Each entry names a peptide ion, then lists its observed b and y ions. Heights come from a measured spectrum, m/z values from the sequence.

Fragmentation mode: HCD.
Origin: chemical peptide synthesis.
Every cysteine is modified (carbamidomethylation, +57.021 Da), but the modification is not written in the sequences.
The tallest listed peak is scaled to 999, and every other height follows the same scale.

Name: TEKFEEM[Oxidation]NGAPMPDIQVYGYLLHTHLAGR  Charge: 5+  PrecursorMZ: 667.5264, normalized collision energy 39
175.119 445 y1
231.098 313 b2
232.140 146 y2
303.178 383 y3
327.688 54 y6++
359.193 56 b3
396.217 323 y7++
416.262 351 y4
452.759 146 y8++
506.261 113 b4
509.301 183 y9++
513.216 67 b8++
541.727 188 b9++
553.320 607 y5
577.245 60 b10++
590.833 109 y10++
619.344 378 y11++
654.368 958 y6
700.875 517 y12++
750.410 276 y13++
764.346 100 b6
791.427 999 y7
814.439 101 y14++
870.981 63 y15++
904.511 512 y8
911.382 73 b7
1017.595 210 y9
1153.483 112 b10
1180.659 108 y10
1237.680 231 y11
1400.743 271 y12
1499.812 101 y13

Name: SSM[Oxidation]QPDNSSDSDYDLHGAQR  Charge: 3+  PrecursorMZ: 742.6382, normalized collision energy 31
175.071 33 b2
175.119 106 y1
284.651 88 y5++
303.178 47 y2
322.107 133 b3
341.193 65 y6++
374.215 41 y3
431.236 425 y4
450.165 120 b4
480.238 60 y8++
537.752 25 y9++
568.295 283 y5
581.268 100 y10++
638.781 27 y11++
681.379 201 y6
682.297 98 y12++
725.813 109 y13++
782.835 153 y14++
796.406 130 y7
840.348 126 y15++
888.875 999 y16++
959.469 148 y8
1074.496 79 y9
1161.528 149 y10
1276.555 91 y11
1363.587 80 y12
1450.619 55 y13

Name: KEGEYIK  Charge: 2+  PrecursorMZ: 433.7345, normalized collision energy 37
147.113 999 y1
258.145 199 b2
260.197 481 y2
423.260 199 y3
444.209 106 b4
607.272 189 b5
609.324 381 y5
720.356 117 b6
738.367 550 y6

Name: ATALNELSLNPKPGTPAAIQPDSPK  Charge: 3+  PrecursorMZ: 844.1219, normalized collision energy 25
147.113 12 y1
173.092 291 b2
244.129 361 b3
244.166 139 y2
331.198 208 y3
357.213 290 b4
392.714 7 y7++
446.225 9 y4
471.256 147 b5
512.277 564 y10++
543.277 457 y5
562.801 45 y11++
600.299 244 b6
626.848 12 b12++
639.838 413 y13++
671.336 191 y6
703.886 113 y14++
713.383 119 b7
752.412 672 y15++
754.409 16 b15++
784.420 146 y7
800.415 83 b8
809.433 483 y16++
838.454 287 b17++
855.457 126 y8
865.975 305 y17++
909.491 999 y18++
913.499 39 b9
926.494 65 y9
966.033 780 y19++
1023.547 336 y10
1027.542 81 b10
1030.555 462 y20++
1087.576 998 y21++
1124.595 24 y11
1144.118 264 y22++
1179.637 261 y23++
1181.616 40 y12
1230.161 10 y24++
1252.690 21 b12
1278.669 518 y13
1406.764 12 y14
1503.817 54 y15
1507.812 32 b15
1617.859 11 y16

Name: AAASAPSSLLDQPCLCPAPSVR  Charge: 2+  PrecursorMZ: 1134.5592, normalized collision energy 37
143.081 264 b2
175.119 190 y1
214.119 153 b3
274.187 43 y2
301.151 221 b4
361.219 34 y3
372.188 92 b5
458.272 412 y4
529.309 58 y5
626.362 636 y6
756.389 14 b9
786.393 302 y7
899.477 89 y8
1059.507 65 y9
1112.558 9 b12
1156.560 999 y10
1284.619 459 y11
1399.646 299 y12
1512.730 184 y13
1625.814 62 y14
1712.846 42 y15
1799.878 25 y16
1896.931 137 y17

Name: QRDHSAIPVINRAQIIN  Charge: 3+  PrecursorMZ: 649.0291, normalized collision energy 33
133.061 728 y1
246.145 207 y2
269.130 84 b4++
285.167 30 b2
312.646 401 b5++
348.165 999 b6++
400.194 85 b3
404.707 538 b7++
453.233 126 b8++
502.767 50 b9++
537.253 60 b4
569.341 75 y10++
624.285 36 b5
694.381 54 b12++
695.322 494 b6
729.900 79 b13++
793.929 521 b14++
808.406 749 b7
828.469 213 y7
850.471 601 b15++
907.013 361 b16++
941.553 252 y8
1040.621 124 y9
1137.674 781 y10

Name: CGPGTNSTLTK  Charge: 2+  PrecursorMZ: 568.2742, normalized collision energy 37
147.113 532 y1
218.059 639 b2
248.160 647 y2
315.112 230 b3
361.245 200 y3
459.748 876 y9++
462.292 87 y4
549.324 229 y5
663.367 354 y6
764.415 368 y7
821.436 999 y8
918.489 887 y9
975.511 225 y10

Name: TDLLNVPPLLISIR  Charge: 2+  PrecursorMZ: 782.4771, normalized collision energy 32
175.119 133 y1
217.082 65 b2
330.166 180 b3
443.250 62 b4
454.800 89 y8++
557.293 47 b5
656.361 93 b6
811.540 53 y7
908.593 999 y8
1007.661 80 y9
1121.704 165 y10

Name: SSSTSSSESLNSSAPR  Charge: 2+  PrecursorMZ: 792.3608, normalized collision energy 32
175.071 245 b2
175.119 106 y1
272.172 489 y2
343.209 134 y3
430.241 91 y4
517.273 223 y5
631.316 498 y6
744.400 289 y7
831.432 704 y8
960.474 688 y9
1047.506 924 y10
1134.539 999 y11
1221.571 809 y12
1322.618 252 y13
1409.650 146 y14

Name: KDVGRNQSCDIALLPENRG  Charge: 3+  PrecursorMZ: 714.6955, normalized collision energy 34
232.140 28 y2
238.117 5 y4++
244.129 79 b2
286.643 167 y5++
343.198 35 b3
346.183 210 y3
399.714 11 b7++
400.219 17 b4
443.230 26 b8++
475.226 57 y4
523.246 28 b9++
572.279 999 y5
580.759 430 b10++
637.301 143 b11++
670.363 20 b6
672.820 161 b12++
672.832 161 y12++
685.363 294 y6
729.362 57 b13++
785.904 9 b14++
798.447 244 y7
869.484 232 y8
885.454 10 b8
900.445 21 y16++
949.979 28 y17++
982.568 43 y9
1007.492 23 y18++
1097.595 19 y10
1160.511 42 b10
1257.626 8 y11
1344.632 13 b12
1344.658 13 y12

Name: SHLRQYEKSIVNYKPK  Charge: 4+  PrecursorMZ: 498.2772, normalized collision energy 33
147.113 999 y1
225.098 582 b2
244.166 843 y2
247.645 46 b4++
268.166 122 y4++
325.187 98 y5++
338.182 73 b3
348.186 63 b8+++
372.261 165 y3
374.721 79 y6++
377.196 158 b9+++
414.891 87 b10+++
457.728 231 b7++
494.283 343 b4
521.775 279 b8++
535.324 292 y4
551.642 64 y13+++
565.291 607 b9++
621.833 181 b10++
622.342 187 b5
649.367 657 y5
671.367 115 b11++
728.389 92 b12++
748.435 256 y6
914.448 152 b7

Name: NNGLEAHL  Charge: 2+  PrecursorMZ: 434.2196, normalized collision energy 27
132.102 31 y1
229.093 428 b2
269.161 562 y2
286.115 151 b3
291.666 23 y5++
340.198 543 y3
377.198 31 y7++
469.241 830 y4
582.325 250 y5
639.346 999 y6
753.389 122 y7